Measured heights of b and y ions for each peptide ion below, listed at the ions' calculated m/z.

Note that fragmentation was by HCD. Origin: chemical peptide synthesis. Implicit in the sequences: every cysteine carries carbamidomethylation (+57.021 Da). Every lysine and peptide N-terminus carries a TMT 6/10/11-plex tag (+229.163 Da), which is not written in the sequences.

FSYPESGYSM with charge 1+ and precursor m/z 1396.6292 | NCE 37
237.090/4 = y2 | 377.239/51 = b1 | 464.271/100 = b2 | 627.334/43 = b3 |
724.387/3 = b4 | 770.303/5 = y7 | 853.429/15 = b5 | 940.461/7 = b6 |
997.483/8 = b7

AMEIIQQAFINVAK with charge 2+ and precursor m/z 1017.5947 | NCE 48
301.207/44 = b1 | 376.276/19 = y1 | 432.248/36 = b2 | 447.313/17 = y2 |
546.381/5 = y3 | 561.290/100 = b3 | 660.424/6 = y4 | 674.374/43 = b4 |
773.508/2 = y5 | 787.459/16 = b5 | 915.517/8 = b6 | 1043.576/4 = b7 |
1114.613/2 = b8

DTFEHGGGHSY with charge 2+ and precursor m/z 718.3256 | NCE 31
345.197/21 = b1 | 406.172/27 = y3 | 430.211/17 = b5^2 | 446.245/7 = b2 |
458.722/14 = b6^2 | 487.232/32 = b7^2 | 515.743/54 = b8^2 | 520.215/7 = y5 |
577.237/30 = y6 | 584.273/100 = b9^2 | 593.313/17 = b3 | 627.789/79 = b10^2 |
714.295/21 = y7 | 722.356/87 = b4 | 859.415/49 = b5 | 916.436/31 = b6 |
973.458/31 = b7 | 1030.479/78 = b8 | 1091.454/7 = y10

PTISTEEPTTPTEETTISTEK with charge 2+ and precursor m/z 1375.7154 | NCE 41
376.276/63 = y1 | 428.271/100 = b2 | 505.318/21 = y2 | 541.355/41 = b3 |
606.366/21 = y3 | 628.387/42 = b4 | 693.398/55 = y4 | 729.434/25 = b5 |
806.482/17 = y5 | 858.477/59 = b6 | 907.530/15 = y6 | 987.520/57 = b7 |
1008.577/9 = y7 | 1185.620/7 = b9 | 1286.668/8 = b10 | 1464.763/6 = y11

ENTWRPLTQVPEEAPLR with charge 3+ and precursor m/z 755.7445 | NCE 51
175.119/100 = y1 | 288.203/4 = y2 | 357.693/1 = y6^2 | 359.213/47 = b1 |
385.256/21 = y3 | 456.293/42 = y4 | 458.746/8 = b5^2 | 473.256/52 = b2 |
507.272/3 = b6^2 | 563.814/3 = b7^2 | 574.303/59 = b3 | 585.336/16 = y5 |
614.338/6 = b8^2 | 678.367/18 = b9^2 | 714.378/12 = y6 | 727.901/3 = b10^2 |
760.383/16 = b4 | 811.431/19 = y7 | 840.949/1 = b12^2 | 910.499/3 = y8 |
916.484/2 = b5 | 1139.605/3 = y10 | 1227.668/2 = b8 | 1349.742/4 = y12

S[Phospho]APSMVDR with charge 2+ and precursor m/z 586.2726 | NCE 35
175.119/100 = y1 | 290.146/3 = y2 | 352.673/4 = y6^2 | 389.214/4 = y3 |
397.169/24 = b1 | 468.206/3 = b2 | 652.290/5 = b4 | 704.340/28 = y6 |
775.377/20 = y7 | 783.331/9 = b5 | 882.399/7 = b6 | 997.426/11 = b7

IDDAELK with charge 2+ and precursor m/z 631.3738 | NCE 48
343.254/49 = b1 | 376.276/61 = y1 | 458.281/100 = b2 | 489.360/38 = y2 |
573.308/36 = b3 | 618.402/10 = y3 | 644.345/9 = b4 | 689.440/19 = y4 |
773.388/11 = b5 | 804.466/16 = y5 | 886.472/2 = b6 | 919.493/8 = y6

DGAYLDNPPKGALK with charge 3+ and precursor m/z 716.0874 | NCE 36
345.197/18 = b1 | 376.276/67 = y1 | 402.219/3 = b2 | 473.256/17 = b3 |
487.842/4 = y5^2 | 489.360/10 = y2 | 536.368/12 = y6^2 | 560.397/4 = y3 |
584.895/100 = y7^2 | 617.418/17 = y4 | 636.319/24 = b4 | 641.916/56 = y8^2 |
699.429/8 = y9^2 | 749.403/14 = b5 | 765.422/13 = b10^2 | 793.933/8 = b11^2 |
829.451/12 = b12^2 | 837.503/5 = y11^2 | 864.430/76 = b6 | 885.993/8 = b13^2 |
901.532/15 = y13^2 | 978.473/44 = b7 | 1071.729/18 = y6

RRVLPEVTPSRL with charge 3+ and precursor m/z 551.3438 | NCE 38
132.102/19 = y1 | 271.690/18 = b2^2 | 321.224/16 = b3^2 | 377.766/43 = b4^2 |
449.753/13 = y8^2 | 472.288/35 = y4 | 490.814/100 = b6^2 | 540.348/35 = b7^2 |
573.336/40 = y5 | 590.872/59 = b8^2 | 633.880/17 = y11^2 | 672.404/33 = y6 |
682.914/51 = b10^2 | 898.499/51 = y8 | 1011.583/15 = y9

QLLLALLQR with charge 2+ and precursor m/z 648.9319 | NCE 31
175.119/73 = y1 | 303.178/9 = y2 | 358.229/88 = b1 | 471.313/55 = b2 |
529.346/7 = y4 | 584.397/57 = b3 | 600.383/27 = y5 | 697.481/54 = b4 |
713.467/45 = y6 | 768.518/94 = b5 | 826.551/72 = y7 | 881.602/99 = b6 |
939.635/100 = y8 | 994.686/54 = b7 | 1122.745/26 = b8

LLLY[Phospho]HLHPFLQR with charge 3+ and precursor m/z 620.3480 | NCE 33
175.119/12 = y1 | 303.178/3 = y2 | 330.695/6 = y5^2 | 343.254/7 = b1 |
399.224/18 = y6^2 | 416.262/2 = y3 | 455.767/3 = y7^2 | 456.338/4 = b2 |
475.259/51 = b5^2 | 524.296/3 = y8^2 | 531.801/17 = b6^2 | 563.330/4 = y4 |
569.422/6 = b3 | 600.331/38 = b7^2 | 645.811/2 = y9^2 | 660.383/100 = y5 |
702.353/2 = y10^2 | 722.391/4 = b9^2 | 758.895/4 = y11^2 | 778.933/4 = b10^2 |
797.442/23 = y6 | 812.452/10 = b4 | 842.963/6 = b11^2 | 910.526/4 = y7 |
949.511/12 = b5 | 1062.595/14 = b6 | 1199.654/1 = b7

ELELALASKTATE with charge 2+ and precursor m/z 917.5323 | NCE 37
359.213/98 = b1 | 472.297/42 = b2 | 601.339/100 = b3 | 617.366/5 = y10^2 |
707.440/19 = b9^2 | 714.424/60 = b4 | 757.963/16 = b10^2 | 778.451/9 = y5 |
785.461/60 = b5 | 793.482/16 = b11^2 | 844.006/5 = b12^2 | 865.483/16 = y6 |
898.545/23 = b6 | 936.520/19 = y7 | 969.582/14 = b7 | 1049.604/14 = y8 |
1056.614/2 = b8 | 1120.641/12 = y9 | 1233.725/5 = y10

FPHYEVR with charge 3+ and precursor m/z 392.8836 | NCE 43
175.119/29 = y1 | 274.187/30 = y2 | 306.179/3 = b3^2 | 352.180/3 = y5^2 |
377.239/100 = b1 | 403.230/8 = y3 | 474.291/7 = b2 | 566.293/11 = y4 |
611.350/2 = b3 | 703.352/2 = y5

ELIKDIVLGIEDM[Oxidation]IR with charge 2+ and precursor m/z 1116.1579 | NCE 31
175.119/25 = y1 | 288.203/10 = y2 | 359.213/29 = b1 | 435.238/67 = y3 |
472.297/29 = b2 | 550.265/14 = y4 | 585.381/28 = b3 | 679.308/13 = y5 |
823.971/10 = y12^2 | 849.413/18 = y7 | 899.042/15 = b12^2 | 937.055/19 = y14^2 |
942.639/14 = b4 | 962.498/20 = y8 | 1029.102/9 = b14^2 | 1057.666/100 = b5 |
1170.750/24 = b6 | 1174.650/49 = y10 | 1269.818/38 = b7 | 1289.677/15 = y11 |
1382.902/19 = b8 | 1682.050/10 = b11 | 1797.077/22 = b12